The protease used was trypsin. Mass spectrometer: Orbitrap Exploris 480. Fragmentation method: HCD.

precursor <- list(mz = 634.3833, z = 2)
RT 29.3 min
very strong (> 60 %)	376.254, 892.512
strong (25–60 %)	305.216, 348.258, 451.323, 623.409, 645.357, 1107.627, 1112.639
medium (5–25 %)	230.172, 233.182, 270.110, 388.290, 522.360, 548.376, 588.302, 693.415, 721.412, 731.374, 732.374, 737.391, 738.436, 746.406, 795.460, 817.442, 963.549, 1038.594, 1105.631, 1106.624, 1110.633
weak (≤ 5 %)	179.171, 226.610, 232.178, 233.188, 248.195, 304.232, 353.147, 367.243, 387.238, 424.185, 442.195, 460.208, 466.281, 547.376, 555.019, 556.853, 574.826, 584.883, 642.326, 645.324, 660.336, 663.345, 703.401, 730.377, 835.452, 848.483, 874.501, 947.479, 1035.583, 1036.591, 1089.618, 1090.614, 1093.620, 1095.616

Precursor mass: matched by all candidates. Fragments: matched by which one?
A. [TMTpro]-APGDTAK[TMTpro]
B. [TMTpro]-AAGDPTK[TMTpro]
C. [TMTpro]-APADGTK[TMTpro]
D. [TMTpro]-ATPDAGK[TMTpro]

Answer: A ([TMTpro]-APGDTAK[TMTpro]).

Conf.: high
Ion assignments: y1+ = 451.323, y2+ = 522.360, y3+ = 623.409, y4+ = 738.436, y5+ = 795.460, y6+ = 892.512, b1+ = 376.254, b4+ = 645.357, b5+ = 746.406, b6+ = 817.442, y4-NH3+ = 721.412, y6-H2O+ = 874.501, a1+ = 348.258, int(PGD) = 270.110, int(PGDTA) = 442.195, intact tag = 305.216